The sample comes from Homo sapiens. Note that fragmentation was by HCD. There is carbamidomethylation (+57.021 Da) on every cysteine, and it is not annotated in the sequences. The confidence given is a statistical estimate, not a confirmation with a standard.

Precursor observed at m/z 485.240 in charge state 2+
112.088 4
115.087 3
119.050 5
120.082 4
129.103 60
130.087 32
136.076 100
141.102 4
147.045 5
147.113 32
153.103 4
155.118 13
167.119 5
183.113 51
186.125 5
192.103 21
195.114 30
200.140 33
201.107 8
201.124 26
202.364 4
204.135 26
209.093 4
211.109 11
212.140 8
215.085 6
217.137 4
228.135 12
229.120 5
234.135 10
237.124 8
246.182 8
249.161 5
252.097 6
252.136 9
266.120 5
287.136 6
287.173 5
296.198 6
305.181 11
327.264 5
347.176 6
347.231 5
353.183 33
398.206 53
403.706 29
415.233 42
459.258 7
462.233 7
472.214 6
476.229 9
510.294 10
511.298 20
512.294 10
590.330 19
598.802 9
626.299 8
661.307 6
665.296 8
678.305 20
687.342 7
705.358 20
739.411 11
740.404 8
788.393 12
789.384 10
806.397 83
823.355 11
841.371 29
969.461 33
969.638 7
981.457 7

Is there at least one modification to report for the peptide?
None.

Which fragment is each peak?
112.088  imm(R-NH3)
129.103  y1-H2O
130.087  y1-NH3
136.076  imm(Y)
147.113  y1
186.125  y2-H2O
204.135  y2
237.124  a2
287.173  y3-H2O
305.181  y3
353.183  y6++
403.706  y7++
476.229  prec-H2O++
590.330  y5
665.296  b5
687.342  y6-H2O
705.358  y6
788.393  y7-H2O
789.384  y7-NH3
806.397  y7
823.355  b7
969.461  prec

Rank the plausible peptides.
* YTDRETGK - good, 90%

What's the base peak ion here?
For m/z 136.076, the assignment is imm(Y): the immonium ion of tyrosine.